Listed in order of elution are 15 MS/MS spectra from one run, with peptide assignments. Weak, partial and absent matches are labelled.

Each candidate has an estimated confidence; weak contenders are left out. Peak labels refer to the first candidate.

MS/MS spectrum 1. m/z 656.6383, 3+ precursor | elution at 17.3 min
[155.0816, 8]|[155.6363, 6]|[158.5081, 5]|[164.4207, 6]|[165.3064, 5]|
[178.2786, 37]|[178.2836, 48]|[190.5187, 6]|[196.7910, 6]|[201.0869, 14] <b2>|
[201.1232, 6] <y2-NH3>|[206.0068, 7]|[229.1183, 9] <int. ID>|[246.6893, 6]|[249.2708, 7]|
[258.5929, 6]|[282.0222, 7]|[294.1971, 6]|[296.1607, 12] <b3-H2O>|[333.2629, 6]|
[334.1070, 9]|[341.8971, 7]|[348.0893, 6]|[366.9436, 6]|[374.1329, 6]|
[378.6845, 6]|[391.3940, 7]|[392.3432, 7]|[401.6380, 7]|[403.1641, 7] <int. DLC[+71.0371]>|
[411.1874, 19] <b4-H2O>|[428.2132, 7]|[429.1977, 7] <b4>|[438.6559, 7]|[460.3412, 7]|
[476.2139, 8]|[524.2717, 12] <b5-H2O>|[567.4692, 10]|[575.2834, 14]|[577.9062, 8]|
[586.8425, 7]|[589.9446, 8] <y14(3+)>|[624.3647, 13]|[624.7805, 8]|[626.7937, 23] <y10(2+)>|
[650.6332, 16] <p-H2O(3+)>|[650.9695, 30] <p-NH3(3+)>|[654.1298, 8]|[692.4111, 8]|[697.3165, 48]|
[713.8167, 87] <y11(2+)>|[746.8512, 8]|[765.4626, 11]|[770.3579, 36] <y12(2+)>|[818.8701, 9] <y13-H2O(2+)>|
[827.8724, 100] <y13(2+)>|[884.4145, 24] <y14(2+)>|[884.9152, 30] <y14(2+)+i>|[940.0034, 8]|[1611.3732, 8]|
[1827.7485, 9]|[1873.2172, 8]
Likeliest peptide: EAIDLC[+71.0371]VENRDEYEAK
Posterior probability: 90%
From protein: tRNA hydroxylation protein P2 (trhP2, O32035)

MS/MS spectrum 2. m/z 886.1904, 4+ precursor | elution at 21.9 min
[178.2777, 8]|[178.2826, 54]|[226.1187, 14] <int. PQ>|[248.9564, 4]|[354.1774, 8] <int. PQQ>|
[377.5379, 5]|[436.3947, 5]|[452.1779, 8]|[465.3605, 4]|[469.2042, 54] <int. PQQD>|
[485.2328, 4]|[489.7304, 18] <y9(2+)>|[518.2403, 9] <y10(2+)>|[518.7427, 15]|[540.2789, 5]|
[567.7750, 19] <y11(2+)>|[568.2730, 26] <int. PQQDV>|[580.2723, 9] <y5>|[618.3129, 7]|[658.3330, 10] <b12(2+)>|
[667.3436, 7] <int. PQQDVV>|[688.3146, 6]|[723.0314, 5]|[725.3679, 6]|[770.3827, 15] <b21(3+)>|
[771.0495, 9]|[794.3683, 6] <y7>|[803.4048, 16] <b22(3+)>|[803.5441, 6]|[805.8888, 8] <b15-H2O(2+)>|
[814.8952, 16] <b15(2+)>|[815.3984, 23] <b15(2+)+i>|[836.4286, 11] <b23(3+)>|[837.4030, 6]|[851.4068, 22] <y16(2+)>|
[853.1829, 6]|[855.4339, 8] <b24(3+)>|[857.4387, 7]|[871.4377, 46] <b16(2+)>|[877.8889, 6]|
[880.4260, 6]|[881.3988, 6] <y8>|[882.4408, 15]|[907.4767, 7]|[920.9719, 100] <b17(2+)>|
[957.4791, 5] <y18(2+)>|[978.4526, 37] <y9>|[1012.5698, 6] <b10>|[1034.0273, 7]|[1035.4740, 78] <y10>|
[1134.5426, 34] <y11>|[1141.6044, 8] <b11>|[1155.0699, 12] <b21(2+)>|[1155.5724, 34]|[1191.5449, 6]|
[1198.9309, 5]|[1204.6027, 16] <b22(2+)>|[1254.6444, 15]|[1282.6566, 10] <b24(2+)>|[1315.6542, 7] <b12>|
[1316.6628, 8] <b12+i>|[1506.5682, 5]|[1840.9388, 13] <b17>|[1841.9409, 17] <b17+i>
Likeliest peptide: AVVQIHHGGIEC[+71.0371]PSELVPQQDVVGPSDVFDNGK
Posterior probability: 90%
From protein: Probable NADH-dependent flavin oxidoreductase YqiG (yqiG, P54524)

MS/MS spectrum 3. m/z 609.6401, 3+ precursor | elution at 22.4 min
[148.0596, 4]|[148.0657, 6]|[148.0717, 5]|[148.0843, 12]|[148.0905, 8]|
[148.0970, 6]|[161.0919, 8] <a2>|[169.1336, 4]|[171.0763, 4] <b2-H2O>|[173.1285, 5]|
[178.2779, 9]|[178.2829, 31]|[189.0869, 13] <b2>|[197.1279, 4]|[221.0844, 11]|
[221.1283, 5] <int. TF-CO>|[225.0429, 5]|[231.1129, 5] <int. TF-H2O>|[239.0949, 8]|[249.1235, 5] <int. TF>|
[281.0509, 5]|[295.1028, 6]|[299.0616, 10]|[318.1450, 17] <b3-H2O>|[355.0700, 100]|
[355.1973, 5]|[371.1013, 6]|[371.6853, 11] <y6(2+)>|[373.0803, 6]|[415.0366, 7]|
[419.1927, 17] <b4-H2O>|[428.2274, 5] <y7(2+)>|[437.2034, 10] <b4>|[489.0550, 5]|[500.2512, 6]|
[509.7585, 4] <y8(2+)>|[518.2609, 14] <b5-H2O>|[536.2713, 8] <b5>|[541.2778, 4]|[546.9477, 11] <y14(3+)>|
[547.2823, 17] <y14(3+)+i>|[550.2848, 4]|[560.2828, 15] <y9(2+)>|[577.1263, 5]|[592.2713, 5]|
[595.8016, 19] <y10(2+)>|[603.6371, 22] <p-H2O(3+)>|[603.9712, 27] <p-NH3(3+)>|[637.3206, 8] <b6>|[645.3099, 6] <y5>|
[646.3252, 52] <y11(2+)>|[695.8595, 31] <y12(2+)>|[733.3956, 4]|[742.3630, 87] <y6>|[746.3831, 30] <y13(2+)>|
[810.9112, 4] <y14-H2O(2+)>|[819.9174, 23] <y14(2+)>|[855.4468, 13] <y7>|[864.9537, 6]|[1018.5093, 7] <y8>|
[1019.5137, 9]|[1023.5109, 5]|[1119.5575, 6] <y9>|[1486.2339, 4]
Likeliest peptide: STFTVTATYIPHFGER
Posterior probability: 99%
Mass error: -0.8 ppm
Bonds covered: 10 of 15
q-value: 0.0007
From protein: D-3-phosphoglycerate dehydrogenase (serA, P35136)

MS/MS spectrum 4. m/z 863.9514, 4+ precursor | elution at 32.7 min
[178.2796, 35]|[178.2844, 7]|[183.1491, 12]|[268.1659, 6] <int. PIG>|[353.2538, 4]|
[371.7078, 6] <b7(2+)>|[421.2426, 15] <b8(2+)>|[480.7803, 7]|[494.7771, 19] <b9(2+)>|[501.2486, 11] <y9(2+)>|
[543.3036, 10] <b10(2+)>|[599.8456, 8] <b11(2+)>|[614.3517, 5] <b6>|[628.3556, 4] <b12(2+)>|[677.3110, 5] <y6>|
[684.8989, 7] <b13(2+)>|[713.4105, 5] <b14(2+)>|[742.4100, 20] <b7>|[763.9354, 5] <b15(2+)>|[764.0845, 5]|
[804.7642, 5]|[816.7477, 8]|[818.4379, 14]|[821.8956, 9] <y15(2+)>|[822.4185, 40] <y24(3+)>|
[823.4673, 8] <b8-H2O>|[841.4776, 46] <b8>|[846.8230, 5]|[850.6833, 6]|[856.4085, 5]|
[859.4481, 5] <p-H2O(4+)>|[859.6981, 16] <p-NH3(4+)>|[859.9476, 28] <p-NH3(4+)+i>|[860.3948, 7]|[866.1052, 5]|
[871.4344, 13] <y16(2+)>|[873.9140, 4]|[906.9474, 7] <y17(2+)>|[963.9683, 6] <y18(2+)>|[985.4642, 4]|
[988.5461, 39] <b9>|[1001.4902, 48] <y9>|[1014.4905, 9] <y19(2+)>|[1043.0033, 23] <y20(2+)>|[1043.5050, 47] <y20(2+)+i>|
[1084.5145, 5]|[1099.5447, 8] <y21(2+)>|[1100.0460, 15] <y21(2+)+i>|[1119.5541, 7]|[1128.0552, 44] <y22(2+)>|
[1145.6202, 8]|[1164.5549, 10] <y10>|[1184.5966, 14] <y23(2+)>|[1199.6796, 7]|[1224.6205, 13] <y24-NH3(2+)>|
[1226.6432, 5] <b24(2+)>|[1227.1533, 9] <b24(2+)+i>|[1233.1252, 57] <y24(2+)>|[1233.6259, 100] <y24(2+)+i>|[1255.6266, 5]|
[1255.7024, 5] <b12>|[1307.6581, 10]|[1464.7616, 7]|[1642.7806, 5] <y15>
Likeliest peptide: LGKSDLQVFPIGLGTNAVGGHNLYPNLNEETGK
Posterior probability: 99%
Mass error: +0.8 ppm
Bonds covered: 16 of 32
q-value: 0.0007
From protein: Aldo-keto reductase IolS (iolS, P46336)

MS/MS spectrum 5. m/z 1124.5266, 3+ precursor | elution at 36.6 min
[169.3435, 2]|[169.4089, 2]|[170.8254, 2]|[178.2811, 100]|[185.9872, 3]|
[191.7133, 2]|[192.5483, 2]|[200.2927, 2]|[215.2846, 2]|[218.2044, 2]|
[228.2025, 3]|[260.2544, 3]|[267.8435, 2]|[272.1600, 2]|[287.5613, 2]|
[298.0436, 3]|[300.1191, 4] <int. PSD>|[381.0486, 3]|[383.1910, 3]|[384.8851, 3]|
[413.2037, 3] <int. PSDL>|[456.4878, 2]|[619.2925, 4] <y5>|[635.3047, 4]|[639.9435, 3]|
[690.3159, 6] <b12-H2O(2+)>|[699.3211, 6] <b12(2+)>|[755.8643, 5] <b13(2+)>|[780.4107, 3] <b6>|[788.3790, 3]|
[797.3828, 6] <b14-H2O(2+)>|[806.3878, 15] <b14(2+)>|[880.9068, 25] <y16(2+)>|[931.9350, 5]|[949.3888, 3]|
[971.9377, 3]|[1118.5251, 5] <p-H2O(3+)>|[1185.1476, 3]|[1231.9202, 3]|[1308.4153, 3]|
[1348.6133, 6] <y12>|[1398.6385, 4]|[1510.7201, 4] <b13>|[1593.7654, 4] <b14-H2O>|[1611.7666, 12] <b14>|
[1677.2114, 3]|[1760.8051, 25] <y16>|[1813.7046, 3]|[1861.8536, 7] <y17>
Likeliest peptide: IIEHC[+71.0371]LSQDGTELTPSDLGDDDLTLDELDK
Posterior probability: 60%

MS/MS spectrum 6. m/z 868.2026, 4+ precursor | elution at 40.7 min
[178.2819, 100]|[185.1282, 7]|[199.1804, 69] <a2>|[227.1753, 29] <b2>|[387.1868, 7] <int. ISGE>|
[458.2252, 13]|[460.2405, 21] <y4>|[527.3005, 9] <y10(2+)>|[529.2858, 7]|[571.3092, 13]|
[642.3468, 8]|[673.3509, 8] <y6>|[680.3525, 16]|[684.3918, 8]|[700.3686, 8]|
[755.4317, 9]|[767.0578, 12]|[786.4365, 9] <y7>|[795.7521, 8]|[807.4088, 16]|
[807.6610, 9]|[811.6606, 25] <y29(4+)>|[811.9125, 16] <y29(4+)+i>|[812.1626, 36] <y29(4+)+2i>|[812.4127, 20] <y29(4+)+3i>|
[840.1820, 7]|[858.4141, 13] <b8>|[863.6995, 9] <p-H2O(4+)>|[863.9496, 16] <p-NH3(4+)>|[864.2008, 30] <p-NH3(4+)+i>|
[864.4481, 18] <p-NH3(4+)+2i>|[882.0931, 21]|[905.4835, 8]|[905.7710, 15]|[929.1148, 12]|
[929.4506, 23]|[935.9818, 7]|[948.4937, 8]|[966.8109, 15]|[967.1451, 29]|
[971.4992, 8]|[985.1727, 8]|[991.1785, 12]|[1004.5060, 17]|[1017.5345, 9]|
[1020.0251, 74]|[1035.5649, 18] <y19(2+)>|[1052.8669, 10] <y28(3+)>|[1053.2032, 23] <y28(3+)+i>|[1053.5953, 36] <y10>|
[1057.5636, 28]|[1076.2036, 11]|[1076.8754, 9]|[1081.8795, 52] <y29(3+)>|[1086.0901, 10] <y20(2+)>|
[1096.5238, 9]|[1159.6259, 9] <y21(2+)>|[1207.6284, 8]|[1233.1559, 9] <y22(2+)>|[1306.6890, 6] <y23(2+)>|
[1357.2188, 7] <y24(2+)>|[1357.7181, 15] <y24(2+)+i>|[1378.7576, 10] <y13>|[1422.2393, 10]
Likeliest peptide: LISGEQETFFFTPHTIDKPLDPAVLNVPSEK
Posterior probability: 90%
Mass error: -0.1 ppm
Bonds covered: 13 of 30
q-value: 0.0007
From protein: Poly(glycerol-phosphate) alpha-glucosyltransferase (tagE, P13484)

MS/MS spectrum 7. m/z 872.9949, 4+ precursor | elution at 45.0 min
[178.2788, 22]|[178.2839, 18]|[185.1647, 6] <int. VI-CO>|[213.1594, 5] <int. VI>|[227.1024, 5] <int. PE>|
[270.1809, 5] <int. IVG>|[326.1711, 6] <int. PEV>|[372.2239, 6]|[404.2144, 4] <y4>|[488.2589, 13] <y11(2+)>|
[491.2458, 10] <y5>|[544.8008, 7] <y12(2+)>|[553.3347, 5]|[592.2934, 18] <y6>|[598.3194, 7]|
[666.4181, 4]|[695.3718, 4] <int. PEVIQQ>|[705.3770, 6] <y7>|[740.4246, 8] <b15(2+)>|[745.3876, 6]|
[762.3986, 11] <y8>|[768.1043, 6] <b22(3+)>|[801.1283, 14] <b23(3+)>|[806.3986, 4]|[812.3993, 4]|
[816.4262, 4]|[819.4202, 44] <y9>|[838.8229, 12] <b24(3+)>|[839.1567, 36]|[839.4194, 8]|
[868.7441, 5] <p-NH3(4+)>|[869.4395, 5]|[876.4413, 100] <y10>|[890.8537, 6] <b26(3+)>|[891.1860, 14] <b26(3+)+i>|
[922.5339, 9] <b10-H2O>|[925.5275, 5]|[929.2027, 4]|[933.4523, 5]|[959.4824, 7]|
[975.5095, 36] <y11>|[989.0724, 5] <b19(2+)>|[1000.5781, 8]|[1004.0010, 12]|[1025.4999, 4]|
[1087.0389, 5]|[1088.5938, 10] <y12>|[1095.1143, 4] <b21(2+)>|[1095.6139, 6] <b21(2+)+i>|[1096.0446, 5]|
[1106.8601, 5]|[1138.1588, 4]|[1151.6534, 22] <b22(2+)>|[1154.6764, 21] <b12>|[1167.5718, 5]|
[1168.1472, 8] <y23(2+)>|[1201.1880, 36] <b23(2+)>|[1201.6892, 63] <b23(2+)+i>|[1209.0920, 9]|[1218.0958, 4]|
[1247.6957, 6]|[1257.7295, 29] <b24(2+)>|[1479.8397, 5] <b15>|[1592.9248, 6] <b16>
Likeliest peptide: TAIAGGIKLDTLPEVIQQKPDLVIVGGGITSAADK
Posterior probability: 90%
Mass error: +0.1 ppm
Bonds covered: 15 of 34
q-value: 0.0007
From protein: 3-hexulose-6-phosphate synthase (hxlA, P42405)

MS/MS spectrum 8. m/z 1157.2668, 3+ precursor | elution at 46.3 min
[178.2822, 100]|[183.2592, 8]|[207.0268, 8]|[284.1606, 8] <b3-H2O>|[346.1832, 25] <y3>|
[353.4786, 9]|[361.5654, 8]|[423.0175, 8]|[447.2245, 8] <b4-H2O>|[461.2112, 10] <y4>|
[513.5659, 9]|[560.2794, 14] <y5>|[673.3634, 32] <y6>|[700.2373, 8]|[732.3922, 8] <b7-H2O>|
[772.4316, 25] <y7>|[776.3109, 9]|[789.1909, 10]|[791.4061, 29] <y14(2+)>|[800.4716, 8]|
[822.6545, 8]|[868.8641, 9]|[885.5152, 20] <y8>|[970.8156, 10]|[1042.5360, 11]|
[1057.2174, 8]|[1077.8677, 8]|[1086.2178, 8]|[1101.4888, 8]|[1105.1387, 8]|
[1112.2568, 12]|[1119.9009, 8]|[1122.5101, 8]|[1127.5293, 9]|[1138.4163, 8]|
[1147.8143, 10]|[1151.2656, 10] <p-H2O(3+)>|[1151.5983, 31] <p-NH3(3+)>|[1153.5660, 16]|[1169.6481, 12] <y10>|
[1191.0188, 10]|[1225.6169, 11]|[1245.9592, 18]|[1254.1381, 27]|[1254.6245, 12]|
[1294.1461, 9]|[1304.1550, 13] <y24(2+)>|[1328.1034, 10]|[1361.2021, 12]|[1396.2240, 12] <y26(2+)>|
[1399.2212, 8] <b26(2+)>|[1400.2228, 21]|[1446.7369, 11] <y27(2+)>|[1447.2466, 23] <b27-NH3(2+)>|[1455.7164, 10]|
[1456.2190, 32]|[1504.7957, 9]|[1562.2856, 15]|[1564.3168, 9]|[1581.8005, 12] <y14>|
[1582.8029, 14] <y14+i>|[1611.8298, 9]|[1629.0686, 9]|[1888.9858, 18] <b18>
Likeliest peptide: LTSYITALTGPKLEGEVDGPEEFHLVIVDNGR
Posterior probability: 90%
Mass error: +0.3 ppm
Bonds covered: 11 of 31
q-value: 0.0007
From protein: Lactate utilization protein B (lutB, O07021)

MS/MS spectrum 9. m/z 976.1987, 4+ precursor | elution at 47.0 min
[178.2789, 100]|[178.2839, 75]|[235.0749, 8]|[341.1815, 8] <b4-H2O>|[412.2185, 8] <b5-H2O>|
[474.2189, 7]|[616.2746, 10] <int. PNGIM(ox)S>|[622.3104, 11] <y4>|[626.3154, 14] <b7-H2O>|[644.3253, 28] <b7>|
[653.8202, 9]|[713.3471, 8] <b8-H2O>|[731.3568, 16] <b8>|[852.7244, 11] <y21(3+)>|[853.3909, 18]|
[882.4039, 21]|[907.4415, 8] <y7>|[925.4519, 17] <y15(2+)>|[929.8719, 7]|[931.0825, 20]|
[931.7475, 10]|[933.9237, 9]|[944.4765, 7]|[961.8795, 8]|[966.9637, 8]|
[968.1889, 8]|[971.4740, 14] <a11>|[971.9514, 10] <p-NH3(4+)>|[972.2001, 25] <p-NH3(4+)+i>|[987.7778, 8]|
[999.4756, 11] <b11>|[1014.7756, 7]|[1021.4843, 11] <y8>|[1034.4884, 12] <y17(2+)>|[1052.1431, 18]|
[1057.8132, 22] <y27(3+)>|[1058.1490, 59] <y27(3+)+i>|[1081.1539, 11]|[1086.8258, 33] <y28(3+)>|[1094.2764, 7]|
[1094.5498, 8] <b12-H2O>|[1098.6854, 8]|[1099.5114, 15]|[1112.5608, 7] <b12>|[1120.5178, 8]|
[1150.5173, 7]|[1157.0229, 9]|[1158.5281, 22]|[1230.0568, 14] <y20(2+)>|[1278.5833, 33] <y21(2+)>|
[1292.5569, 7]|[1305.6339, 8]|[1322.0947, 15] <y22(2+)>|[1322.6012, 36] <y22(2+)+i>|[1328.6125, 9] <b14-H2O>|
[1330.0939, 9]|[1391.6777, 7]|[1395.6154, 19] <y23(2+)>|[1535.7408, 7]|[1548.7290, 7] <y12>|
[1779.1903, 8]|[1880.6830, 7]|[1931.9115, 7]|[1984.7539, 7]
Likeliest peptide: GLSTADVSPNGIM(ox)SPFDESMTSLNLYHNGIDFYHR
Posterior probability: 90%
Mass error: -1.7 ppm
Bonds covered: 13 of 34
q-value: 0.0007
From protein: Aryl-phospho-beta-D-glucosidase BglH (bglH, P40740)

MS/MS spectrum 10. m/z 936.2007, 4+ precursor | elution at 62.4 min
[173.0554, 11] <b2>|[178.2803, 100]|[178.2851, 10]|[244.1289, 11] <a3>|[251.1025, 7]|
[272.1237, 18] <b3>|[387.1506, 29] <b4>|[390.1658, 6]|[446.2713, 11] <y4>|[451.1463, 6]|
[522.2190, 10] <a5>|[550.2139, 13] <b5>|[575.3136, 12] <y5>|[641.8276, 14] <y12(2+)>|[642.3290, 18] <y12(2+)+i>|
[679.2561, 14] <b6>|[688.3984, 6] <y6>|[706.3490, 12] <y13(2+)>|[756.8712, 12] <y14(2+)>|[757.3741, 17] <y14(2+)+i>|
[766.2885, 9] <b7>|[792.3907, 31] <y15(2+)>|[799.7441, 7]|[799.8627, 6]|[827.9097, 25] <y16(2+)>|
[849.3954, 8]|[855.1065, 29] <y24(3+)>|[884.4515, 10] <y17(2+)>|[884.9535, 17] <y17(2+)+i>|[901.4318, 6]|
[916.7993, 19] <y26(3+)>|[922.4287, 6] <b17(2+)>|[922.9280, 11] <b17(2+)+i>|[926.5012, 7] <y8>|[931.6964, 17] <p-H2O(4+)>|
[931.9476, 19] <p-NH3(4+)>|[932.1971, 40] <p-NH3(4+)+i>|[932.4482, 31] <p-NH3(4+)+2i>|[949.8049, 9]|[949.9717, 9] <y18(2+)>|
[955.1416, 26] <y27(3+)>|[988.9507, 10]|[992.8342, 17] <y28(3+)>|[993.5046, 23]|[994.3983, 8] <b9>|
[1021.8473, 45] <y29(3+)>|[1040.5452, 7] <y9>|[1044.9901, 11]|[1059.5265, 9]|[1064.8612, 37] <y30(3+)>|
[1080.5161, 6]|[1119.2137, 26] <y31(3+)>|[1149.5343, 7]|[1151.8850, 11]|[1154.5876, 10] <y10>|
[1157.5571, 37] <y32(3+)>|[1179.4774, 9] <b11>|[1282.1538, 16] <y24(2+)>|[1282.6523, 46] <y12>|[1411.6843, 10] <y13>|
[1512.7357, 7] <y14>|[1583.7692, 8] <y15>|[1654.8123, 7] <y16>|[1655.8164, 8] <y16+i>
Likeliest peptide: DGVDYESLDGQPAHLVFMIAATEGANNTHLEALSR
Posterior probability: 99%
Mass error: -0.1 ppm
Bonds covered: 22 of 34
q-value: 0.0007
From protein: PTS system fructose-specific EIIABC component (fruA, P71012)

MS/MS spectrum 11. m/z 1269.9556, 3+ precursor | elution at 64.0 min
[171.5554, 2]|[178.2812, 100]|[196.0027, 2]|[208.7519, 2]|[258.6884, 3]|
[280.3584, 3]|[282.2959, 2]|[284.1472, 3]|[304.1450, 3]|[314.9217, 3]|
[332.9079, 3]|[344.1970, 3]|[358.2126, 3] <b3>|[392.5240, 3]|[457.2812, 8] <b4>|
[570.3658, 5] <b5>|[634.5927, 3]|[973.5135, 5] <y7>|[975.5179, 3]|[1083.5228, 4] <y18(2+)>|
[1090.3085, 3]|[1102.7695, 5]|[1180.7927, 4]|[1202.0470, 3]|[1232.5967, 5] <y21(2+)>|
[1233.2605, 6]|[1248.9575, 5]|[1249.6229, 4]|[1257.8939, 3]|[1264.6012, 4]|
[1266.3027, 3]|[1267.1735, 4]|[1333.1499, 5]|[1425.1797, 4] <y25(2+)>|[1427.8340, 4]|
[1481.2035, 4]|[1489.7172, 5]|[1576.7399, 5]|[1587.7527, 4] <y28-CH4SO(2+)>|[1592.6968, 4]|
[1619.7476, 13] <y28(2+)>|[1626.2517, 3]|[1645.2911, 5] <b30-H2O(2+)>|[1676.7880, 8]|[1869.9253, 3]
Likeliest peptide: IPFVISC[+71.0371]QGQEAAQVGAAFALDREM[+15.9949]DYVLPYYR
Posterior probability: 60%

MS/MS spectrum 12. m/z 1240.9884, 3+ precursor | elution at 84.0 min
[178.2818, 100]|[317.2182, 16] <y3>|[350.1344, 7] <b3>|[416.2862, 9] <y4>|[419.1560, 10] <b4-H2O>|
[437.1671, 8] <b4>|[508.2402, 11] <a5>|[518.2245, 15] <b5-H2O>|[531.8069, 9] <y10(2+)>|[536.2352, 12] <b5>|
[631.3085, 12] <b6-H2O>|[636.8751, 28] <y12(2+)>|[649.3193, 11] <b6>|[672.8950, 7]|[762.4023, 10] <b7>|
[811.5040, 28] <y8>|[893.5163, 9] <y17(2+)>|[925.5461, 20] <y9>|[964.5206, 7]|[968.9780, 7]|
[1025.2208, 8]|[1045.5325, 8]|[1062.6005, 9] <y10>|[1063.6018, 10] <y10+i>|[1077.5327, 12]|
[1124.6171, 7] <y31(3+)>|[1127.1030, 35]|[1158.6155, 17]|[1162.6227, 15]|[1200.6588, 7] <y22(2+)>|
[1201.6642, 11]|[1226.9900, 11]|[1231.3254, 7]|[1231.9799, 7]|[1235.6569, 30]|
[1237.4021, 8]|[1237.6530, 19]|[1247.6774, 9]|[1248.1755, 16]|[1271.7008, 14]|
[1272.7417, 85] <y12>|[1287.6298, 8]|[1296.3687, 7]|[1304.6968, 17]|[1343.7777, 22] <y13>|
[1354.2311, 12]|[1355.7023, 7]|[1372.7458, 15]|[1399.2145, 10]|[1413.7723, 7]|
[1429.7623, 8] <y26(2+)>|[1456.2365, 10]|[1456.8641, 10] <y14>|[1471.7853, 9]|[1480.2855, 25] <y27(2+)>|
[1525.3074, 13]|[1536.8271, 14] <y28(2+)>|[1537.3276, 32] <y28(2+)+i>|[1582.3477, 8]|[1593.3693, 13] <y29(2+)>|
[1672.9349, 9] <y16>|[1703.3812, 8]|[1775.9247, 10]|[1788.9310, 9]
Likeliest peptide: FSDSVLLTDETIKEIEDISELAPLHNPANIVGIK
Posterior probability: 99%
Mass error: -2.0 ppm
Bonds covered: 17 of 33
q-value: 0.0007
From protein: Acetate kinase (ackA, P37877)

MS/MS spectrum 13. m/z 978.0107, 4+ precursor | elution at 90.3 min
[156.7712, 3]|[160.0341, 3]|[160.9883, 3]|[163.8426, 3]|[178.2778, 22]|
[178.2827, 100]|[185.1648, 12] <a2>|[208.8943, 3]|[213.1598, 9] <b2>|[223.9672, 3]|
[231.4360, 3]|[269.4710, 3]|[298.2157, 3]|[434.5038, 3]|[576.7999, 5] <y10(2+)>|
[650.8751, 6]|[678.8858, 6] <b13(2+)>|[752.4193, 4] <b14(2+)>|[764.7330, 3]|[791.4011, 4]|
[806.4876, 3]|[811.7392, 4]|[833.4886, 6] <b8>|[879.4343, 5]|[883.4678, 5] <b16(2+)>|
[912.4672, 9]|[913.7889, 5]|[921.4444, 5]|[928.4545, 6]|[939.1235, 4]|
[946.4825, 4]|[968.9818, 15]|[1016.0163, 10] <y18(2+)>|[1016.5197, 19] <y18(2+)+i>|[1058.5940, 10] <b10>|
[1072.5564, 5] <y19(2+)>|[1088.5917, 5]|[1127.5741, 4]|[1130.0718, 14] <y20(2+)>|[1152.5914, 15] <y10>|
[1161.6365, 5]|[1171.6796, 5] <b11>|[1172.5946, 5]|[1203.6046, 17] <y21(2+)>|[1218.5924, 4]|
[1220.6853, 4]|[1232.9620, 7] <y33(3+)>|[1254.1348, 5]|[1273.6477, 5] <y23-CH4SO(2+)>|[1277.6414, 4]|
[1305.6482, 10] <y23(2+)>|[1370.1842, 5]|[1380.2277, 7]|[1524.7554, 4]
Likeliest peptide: VIALDLHAPQIQGFFDIPIDHLM(ox)GVPILGEYFEGK
Posterior probability: 90%
Mass error: -2.2 ppm
Bonds covered: 11 of 34
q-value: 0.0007
From protein: Ribose-phosphate pyrophosphokinase (prs, P14193)

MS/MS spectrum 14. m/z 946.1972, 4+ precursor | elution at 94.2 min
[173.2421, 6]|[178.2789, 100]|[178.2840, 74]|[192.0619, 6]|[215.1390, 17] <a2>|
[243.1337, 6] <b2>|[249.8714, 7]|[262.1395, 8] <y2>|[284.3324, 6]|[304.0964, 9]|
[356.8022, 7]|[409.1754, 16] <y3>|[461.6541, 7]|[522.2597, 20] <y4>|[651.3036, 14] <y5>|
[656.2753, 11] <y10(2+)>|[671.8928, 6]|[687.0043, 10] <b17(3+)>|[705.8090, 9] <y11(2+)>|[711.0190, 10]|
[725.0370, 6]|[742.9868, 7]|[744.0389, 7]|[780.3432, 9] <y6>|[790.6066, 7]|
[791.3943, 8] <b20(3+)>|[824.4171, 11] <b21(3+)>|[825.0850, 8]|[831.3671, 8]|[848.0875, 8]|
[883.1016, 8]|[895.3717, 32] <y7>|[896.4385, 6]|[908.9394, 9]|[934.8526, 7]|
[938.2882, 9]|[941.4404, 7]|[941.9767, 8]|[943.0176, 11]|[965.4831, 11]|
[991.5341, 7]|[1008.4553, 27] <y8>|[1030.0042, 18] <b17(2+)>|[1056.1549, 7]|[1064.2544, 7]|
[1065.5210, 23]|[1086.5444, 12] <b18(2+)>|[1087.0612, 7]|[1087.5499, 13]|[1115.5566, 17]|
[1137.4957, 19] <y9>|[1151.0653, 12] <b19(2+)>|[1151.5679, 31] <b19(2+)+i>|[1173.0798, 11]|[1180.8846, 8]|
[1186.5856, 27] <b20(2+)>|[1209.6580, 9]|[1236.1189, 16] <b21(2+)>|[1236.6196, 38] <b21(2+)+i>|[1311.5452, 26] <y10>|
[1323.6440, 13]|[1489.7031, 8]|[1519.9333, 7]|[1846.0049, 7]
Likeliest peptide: EIPEEYKEQAEELRNSLIEAVC[+71.0371]ELDEELM[+15.9949]DK
Posterior probability: 90%
From protein: Elongation factor G (fusA, P80868)

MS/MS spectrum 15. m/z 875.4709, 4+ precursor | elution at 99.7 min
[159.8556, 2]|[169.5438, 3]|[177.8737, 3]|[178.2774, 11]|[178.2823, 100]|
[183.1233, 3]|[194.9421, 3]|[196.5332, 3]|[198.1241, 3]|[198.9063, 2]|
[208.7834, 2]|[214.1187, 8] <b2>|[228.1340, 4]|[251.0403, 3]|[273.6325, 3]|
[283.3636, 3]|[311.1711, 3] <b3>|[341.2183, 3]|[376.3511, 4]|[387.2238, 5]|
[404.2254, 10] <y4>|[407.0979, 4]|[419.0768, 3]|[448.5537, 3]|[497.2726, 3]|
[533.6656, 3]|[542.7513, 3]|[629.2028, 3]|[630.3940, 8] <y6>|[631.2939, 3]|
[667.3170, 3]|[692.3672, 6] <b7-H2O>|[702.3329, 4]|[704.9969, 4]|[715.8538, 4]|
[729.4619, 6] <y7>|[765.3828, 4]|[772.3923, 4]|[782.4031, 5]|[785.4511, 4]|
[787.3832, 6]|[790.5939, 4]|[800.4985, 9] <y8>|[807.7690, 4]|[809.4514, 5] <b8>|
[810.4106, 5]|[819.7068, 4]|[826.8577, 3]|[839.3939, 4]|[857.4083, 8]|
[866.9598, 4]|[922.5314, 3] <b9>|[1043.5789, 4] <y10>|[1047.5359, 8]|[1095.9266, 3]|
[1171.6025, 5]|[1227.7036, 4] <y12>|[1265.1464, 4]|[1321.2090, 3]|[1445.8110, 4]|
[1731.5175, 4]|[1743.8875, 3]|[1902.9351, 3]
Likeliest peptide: VNPIQSAVISTGSFIADNPFNVIADQAVLIGTAR
Posterior probability: 90%
Mass error: +0.8 ppm
Bonds covered: 10 of 33
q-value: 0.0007
From protein: Putative amidohydrolase YhaA (yhaA, O07598)

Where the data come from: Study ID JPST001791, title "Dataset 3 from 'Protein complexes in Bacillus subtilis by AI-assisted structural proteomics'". The biological source of the sample is Bacillus subtilis subsp. subtilis str. 168. In-cell crosslinking mass spectrometry with the cleavable crosslinker DSSO was used to map protein-protein interactions in Bacillus subtilis. For this dataset the soluble proteome of crosslinked cells was separated by protein size exclusion chromatography into pools, each digested, with crosslinked peptides enriched and fractionated by cation exchange and peptide size exclusion chromatography before LC-MS; results were used to validate AlphaFold-Multimer models. Recorded for this sample: strain: 168; material: cells, soluble proteome; treatment: in-cell crosslinking with DSSO; extract: crosslinked peptides enriched by cation exchange and size exclusion chromatography. Enzymatic digestion was performed using trypsin. MS instrument: Orbitrap Fusion Lumos.